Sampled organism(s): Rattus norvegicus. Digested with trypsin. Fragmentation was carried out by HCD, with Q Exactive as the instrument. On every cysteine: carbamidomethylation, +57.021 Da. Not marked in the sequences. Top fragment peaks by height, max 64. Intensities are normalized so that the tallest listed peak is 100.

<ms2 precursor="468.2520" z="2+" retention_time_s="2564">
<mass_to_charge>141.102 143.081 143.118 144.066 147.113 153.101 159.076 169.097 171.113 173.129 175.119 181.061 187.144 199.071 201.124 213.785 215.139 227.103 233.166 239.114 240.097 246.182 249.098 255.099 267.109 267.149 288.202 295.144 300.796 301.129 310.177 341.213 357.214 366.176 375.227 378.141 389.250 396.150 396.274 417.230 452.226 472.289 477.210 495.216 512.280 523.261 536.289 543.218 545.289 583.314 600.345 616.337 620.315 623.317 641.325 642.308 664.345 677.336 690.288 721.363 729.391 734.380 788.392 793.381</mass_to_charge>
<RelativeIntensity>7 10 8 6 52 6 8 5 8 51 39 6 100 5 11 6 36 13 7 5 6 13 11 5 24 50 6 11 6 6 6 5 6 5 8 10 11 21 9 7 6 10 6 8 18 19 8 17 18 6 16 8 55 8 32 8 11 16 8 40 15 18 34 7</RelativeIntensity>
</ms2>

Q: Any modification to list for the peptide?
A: No modification to report.

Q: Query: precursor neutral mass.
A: Multiplying (m/z − 1.00728) by 2 gives a neutral mass of 934.489 Da.

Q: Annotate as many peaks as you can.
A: 175.119 -> y1 +R, 452.226 -> y3 +YN, 523.261 -> y4 +A, 620.315 -> y5 +P, 721.363 -> y6 +T, 215.139 -> b2 +TI, 187.144 -> a2

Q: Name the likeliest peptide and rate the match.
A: TITPAYNR
Estimated confidence: confident
Other candidates: -

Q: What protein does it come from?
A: Tight junction protein ZO-1 (Tjp1, A0A0G2K2P5), residues 1516 to 1523.

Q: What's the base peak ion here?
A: That peak, m/z 187.144, is a2: the first 2 residues (TI), charge 1+, minus CO.